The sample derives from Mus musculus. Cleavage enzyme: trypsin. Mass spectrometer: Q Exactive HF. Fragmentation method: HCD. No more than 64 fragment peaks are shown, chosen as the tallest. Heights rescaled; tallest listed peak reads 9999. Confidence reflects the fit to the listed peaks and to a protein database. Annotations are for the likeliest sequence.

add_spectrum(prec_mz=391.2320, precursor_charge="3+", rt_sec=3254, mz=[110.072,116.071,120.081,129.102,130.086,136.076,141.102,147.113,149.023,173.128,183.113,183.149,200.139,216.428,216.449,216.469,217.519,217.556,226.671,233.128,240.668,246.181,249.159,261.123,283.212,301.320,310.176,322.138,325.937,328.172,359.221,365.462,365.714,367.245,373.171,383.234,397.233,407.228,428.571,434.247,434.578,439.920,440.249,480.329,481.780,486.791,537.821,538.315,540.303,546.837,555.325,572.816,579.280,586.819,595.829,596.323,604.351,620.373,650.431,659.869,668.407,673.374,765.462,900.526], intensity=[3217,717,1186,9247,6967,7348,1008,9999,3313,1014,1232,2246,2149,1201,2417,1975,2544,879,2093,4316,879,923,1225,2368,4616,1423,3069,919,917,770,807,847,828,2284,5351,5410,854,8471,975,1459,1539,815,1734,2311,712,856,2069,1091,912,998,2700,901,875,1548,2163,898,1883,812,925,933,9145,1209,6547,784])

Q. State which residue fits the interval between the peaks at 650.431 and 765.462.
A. The separation is 115.031, consistent with aspartate (D) at residue mass 115.027.

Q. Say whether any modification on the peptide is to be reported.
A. No.

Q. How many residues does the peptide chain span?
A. Peptide length = 10 residues.

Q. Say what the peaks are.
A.
* 129.10 = y1-H2O
* 130.09 = y1-NH3
* 136.08 = immonium Y
* 147.11 = y1
* 183.15 = a2
* 240.67 = b4^2
* 310.18 = y2
* 367.25 = b3
* 383.23 = b7^2
* 407.23 = y3
* 480.33 = b4
* 537.82 = y9^2
* 579.28 = y5
* 650.43 = b6
* 765.46 = b7

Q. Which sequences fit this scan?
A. PLRIIGDPYK
Confidence: secure

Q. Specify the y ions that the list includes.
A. y1, y2, y3, y5 and y9.